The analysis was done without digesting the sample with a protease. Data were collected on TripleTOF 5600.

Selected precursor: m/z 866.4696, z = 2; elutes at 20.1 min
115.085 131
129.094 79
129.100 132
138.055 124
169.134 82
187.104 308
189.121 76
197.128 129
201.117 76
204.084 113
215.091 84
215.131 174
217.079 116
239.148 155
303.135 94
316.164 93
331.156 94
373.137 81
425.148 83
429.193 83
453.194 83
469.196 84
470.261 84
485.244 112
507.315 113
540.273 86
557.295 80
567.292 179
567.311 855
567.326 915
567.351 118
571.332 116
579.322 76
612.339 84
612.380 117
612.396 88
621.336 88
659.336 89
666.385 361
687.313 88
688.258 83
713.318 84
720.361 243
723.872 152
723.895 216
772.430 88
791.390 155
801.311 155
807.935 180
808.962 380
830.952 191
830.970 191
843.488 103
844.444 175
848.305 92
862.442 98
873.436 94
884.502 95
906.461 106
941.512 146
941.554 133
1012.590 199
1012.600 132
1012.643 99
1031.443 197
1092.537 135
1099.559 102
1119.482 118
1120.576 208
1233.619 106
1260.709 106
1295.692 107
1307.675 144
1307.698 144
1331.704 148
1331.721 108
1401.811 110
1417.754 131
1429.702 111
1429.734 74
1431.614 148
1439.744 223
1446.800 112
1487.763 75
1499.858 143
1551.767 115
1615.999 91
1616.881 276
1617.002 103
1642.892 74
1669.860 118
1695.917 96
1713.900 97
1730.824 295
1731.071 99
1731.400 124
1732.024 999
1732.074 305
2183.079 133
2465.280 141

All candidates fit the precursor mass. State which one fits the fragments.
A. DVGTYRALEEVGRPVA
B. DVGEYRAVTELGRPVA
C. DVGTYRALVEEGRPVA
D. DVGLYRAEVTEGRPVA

The answer is DVGEYRAVTELGRPVA, option B.

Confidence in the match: very strong
Fragment assignments: y(2) 189.121; y(6) 612.380; y(9) 941.554; y(10) 1012.590; y(12) 1331.721; y(12)++ 666.385; y(15) 1616.881; y(15)++ 808.962; b(6) 720.361; b(7) 791.390; b(10) 1120.576; b(11) 1233.619; b(13) 1446.800; b(13)++ 723.872; b(14)++ 772.430; b(15) 1642.892; y(14)-H2O 1499.858; b(8)-NH3 873.436; b(13)-NH3 1429.702; a(2) 187.104; a(10) 1092.537